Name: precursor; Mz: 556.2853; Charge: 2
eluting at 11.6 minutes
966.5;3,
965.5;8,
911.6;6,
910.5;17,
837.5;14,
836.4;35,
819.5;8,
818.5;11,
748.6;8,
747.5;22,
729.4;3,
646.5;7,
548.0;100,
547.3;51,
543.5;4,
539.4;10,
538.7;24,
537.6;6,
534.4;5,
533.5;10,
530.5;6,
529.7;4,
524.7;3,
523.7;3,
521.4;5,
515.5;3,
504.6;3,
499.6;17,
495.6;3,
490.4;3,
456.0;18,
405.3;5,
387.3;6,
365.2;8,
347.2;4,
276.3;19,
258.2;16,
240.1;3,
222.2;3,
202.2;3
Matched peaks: {"276.3": "y2", "405.3": "y3", "533.5": "y4", "646.5": "y5", "747.5": "y6", "910.5": "y7", "456.0": "y7++", "499.6": "y8++", "202.2": "b2", "365.2": "b3", "836.4": "b7", "965.5": "b8", "387.3": "y3-H2O", "729.4": "y6-H2O", "347.2": "b3-H2O", "818.5": "b7-H2O", "258.2": "y2-H2O or y4-H2O++", "547.3": "parent-H2O++", "534.4": "y4 isotope", "748.6": "y6 isotope", "837.5": "b7 isotope", "911.6": "y7 isotope", "966.5": "b8 isotope"}
Likeliest peptide: NSYTLKEEK 99%
Modifications: none
Formula: C48H78N12O18
Theoretical neutral mass: 1110.5557 Da
Precursor mass error: +0.3 ppm
Intensity explained: 61%
Cleavages seen: 8 of 8
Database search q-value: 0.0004
Neutral mass: 1110.556 Da
Residues whose order the peaks leave open: none

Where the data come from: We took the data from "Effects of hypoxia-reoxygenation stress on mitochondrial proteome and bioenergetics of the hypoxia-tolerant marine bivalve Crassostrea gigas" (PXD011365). The sample under study is from Magallana gigas. Proteins were digested with trypsin. Fragmentation | CID. Fragment m/z values are accurate only to about 0.5.